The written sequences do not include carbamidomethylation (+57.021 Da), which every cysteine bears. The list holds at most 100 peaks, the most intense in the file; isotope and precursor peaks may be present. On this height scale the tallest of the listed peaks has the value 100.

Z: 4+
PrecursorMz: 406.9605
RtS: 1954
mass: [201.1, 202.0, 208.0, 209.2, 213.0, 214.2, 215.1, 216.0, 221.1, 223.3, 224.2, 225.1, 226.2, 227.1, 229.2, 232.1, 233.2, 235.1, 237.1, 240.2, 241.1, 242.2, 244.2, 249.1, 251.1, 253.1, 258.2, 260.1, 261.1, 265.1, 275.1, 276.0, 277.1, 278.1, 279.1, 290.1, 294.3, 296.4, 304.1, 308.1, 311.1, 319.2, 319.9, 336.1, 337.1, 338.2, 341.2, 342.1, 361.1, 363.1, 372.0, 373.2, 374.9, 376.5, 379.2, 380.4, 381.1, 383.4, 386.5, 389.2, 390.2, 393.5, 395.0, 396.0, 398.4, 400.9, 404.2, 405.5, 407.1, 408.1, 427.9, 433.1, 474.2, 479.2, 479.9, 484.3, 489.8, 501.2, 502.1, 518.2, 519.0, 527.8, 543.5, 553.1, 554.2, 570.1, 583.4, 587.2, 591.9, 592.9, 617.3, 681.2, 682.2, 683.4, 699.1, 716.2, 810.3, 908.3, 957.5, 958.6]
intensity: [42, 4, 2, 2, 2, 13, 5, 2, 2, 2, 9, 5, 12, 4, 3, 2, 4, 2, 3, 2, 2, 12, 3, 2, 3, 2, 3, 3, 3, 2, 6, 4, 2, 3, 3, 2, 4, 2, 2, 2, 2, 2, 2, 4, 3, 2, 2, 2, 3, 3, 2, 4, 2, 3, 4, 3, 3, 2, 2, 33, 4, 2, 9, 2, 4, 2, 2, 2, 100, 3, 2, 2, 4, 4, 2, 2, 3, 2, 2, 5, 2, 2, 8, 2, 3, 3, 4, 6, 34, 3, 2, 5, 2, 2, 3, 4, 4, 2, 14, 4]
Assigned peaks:
275.1  y2
404.2  y3
518.2  y4
681.2  y5
810.3  y6
957.5  y7
479.2  y7++
543.5  y8++
591.9  y9++
395.0  y9+++
229.2  b2
201.1  a2
682.2  y5 M+1
958.6  y7 M+1
Peptide candidates: {"DIDVPKFEYNEKK": "near certain"}
Modifications: none | Formula: C74H113N17O24 | Calculated monoisotopic mass: 1623.8144 Da | Precursor error: -0.9 ppm | Cleavages seen: 9 of 12 | Source protein: Oligopeptide-binding protein AppA (appA, P42061) | Location: 345-357 | Species: Bacillus subtilis | Observed mass: 1623.813 Da | Order not shown by the fragments: D1-I2, D3-V4

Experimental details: Sampled organism(s): Bacillus subtilis subsp. subtilis NCIB 3610 = ATCC 6051 = DSM 10. Conditions of this sample: strain: NCIB 3610; material: pellicle biofilm cells; time: 28 h. Peptides were generated by digestion with trypsin. Peptide fragmentation: HCD. Fragment m/z values are accurate only to about 0.5.